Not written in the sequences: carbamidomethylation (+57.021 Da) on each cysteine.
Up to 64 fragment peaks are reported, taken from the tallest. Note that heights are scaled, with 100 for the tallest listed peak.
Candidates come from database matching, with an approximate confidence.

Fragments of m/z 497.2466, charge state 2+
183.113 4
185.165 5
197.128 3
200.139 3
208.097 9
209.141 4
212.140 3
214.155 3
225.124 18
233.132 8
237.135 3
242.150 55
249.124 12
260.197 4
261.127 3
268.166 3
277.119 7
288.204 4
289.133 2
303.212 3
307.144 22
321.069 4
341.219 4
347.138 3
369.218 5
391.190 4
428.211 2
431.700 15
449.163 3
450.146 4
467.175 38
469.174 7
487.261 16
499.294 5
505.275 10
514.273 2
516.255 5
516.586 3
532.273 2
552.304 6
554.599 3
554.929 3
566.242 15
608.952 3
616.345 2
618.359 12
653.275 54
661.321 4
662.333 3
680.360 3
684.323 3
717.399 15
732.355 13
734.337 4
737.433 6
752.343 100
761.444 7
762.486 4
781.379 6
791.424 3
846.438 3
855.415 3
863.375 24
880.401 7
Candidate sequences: {"LQVSVCCK": "almost certain"}
Modifications: only the fixed ones | Calculated mass: 992.4783 Da | Protein: Ephrin-A4 (EFNA4, P52798) | Protein positions: 147-154 | Precursor neutral mass: 992.479 Da
Peak assignments:
ion	m/z
a2	214.155
b2-NH3	225.124
b2	242.150
y2-H2O	289.133
y2	307.144
int. CC	321.069
b3	341.219
int. SVC	347.138
y7-H2O^2	431.700
y3-H2O	449.163
y3-NH3	450.146
y3	467.175
y4	566.242
y5	653.275
y6-H2O	734.337
y6	752.343
y7-NH3	863.375
y7	880.401

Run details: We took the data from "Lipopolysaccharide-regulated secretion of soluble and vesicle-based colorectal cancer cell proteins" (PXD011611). The sample material stems from Homo sapiens. Conditions of this sample: health: colorectal cancer. The digest was prepared with trypsin. MS instrument: Q Exactive | fragmentation: HCD.